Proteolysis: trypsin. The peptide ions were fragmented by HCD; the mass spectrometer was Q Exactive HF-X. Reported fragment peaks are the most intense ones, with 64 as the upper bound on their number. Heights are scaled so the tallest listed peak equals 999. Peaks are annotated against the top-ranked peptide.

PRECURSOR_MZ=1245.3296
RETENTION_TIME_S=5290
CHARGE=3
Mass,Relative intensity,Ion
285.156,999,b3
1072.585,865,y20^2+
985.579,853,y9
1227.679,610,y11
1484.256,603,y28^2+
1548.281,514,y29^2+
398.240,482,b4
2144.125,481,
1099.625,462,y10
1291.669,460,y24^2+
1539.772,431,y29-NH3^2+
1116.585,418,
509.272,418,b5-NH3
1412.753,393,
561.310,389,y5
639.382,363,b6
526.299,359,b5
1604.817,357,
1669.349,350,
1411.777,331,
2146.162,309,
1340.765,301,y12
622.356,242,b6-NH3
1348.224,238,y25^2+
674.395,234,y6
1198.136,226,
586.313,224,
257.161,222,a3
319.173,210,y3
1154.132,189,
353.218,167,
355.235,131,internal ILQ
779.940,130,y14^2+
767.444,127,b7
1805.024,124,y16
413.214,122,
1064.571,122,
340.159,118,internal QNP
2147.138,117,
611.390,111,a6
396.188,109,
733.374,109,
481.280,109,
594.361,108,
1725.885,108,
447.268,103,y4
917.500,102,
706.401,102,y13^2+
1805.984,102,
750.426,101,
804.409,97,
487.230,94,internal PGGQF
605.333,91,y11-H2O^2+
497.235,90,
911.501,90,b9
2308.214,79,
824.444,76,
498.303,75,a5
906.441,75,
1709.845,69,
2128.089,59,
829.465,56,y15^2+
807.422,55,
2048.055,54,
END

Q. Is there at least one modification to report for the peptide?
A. None.

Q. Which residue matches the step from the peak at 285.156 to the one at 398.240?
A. A difference of 113.084 is observed; it matches leucine or isoleucine (L/I), residue mass 113.084.

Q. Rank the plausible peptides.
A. GNILQIQGSQLSTSYPGGQFVFAIQNPTLINKGSR (confident)

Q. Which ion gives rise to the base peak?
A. Assignment for m/z 285.156: b3, i.e. the first 3 residues (GNI), charge 1+.